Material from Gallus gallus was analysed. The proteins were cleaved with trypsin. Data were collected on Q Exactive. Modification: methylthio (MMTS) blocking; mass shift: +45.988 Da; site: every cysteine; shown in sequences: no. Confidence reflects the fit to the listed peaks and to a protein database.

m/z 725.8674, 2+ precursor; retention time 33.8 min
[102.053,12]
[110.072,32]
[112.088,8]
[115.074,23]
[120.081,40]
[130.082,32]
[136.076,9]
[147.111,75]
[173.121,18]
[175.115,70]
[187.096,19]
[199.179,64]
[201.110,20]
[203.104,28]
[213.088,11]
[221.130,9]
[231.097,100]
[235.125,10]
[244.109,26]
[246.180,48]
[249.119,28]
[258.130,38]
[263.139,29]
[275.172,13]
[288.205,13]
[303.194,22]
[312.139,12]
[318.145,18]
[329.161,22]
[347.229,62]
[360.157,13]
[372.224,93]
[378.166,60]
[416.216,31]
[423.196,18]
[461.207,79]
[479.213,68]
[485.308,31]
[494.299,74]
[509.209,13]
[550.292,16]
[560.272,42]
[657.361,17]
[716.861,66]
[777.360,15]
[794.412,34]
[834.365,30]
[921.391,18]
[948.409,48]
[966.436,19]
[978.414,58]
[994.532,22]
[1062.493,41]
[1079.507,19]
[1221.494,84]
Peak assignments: 147.111 = y(1) +K; 275.172 = y(2) +Q; 372.224 = y(3) +P; 485.308 = y(4) +I; 657.361 = y(6) +GD; 794.412 = y(7) +H; 994.532 = y(9) +SL; 966.436 = b(9); 1079.507 = b(10) +I; 777.360 = b(7)-NH3; 834.365 = b(8)-NH3; 948.409 = b(9)-H2O; 1062.493 = b(10)-NH3; 716.861 = precursor-H2O 2+; 423.196 = internal LHGD; 110.072 = H immonium
Possible identities:
1. QEAQSLHGDIPQK: firm
Calculated monoisotopic mass: 1449.7212 Da; Intensity explained: 30%; Bonds covered: 7 of 12; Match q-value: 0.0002; Source protein: Nucleolar RNA helicase 2 (LOC423693, A0A8V0ZTR5); Precursor neutral mass: 1449.720 Da; Stretches of unproven order: Q1-Q4, S5-L6, G8-D9